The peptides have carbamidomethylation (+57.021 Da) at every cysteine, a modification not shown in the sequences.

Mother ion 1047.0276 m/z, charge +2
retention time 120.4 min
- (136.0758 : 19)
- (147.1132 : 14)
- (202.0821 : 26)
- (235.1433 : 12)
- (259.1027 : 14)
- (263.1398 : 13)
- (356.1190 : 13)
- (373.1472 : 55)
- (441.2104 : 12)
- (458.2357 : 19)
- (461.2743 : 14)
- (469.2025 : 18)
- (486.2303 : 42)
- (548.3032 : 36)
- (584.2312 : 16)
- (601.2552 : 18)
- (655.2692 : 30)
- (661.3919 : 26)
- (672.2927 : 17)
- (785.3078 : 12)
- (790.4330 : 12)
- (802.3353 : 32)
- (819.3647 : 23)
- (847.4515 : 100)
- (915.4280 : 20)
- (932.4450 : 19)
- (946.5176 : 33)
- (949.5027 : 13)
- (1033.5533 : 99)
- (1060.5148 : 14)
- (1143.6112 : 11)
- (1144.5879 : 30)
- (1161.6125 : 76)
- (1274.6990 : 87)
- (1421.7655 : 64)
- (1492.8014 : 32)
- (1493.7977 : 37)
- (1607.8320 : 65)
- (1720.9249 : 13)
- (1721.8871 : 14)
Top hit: NSGNIDAFLQSVGELSNTVK
Certainty: firm, 99%
Could also be: n/a
Mods: none; Molecular formula: C89H145N25O33; Precursor mass error: -1.4 ppm; Explained intensity: 92%; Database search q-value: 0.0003; Measured neutral mass: 2092.041 Da; Residues the ladder does not order: N1-S2, N17-V19
Annotated peaks:
- (136.0758 : 19) (unknown)
- (147.1132 : 14) (y1)
- (202.0821 : 26) (b2)
- (235.1433 : 12) (unknown)
- (259.1027 : 14) (b3)
- (263.1398 : 13) (unknown)
- (356.1190 : 13) (b4-NH3)
- (373.1472 : 55) (b4)
- (441.2104 : 12) (unknown)
- (458.2357 : 19) (a5)
- (461.2743 : 14) (y4)
- (469.2025 : 18) (b5-NH3)
- (486.2303 : 42) (b5)
- (548.3032 : 36) (y5)
- (584.2312 : 16) (b6-NH3)
- (601.2552 : 18) (b6)
- (655.2692 : 30) (b7-NH3)
- (661.3919 : 26) (y6)
- (672.2927 : 17) (b7)
- (785.3078 : 12) (unknown)
- (790.4330 : 12) (y7)
- (802.3353 : 32) (b8-NH3)
- (819.3647 : 23) (b8)
- (847.4515 : 100) (y8)
- (915.4280 : 20) (b9-NH3)
- (932.4450 : 19) (b9)
- (946.5176 : 33) (y9)
- (949.5027 : 13) (unknown)
- (1033.5533 : 99) (y10)
- (1060.5148 : 14) (b10)
- (1143.6112 : 11) (y11-H2O)
- (1144.5879 : 30) (y11-NH3)
- (1161.6125 : 76) (y11)
- (1274.6990 : 87) (y12)
- (1421.7655 : 64) (y13)
- (1492.8014 : 32) (y14)
- (1493.7977 : 37) (y14 isotope)
- (1607.8320 : 65) (y15)
- (1720.9249 : 13) (y16)
- (1721.8871 : 14) (unknown)

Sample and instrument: For digestion, trypsin was used. Measured on Orbitrap Exploris 480 (HCD).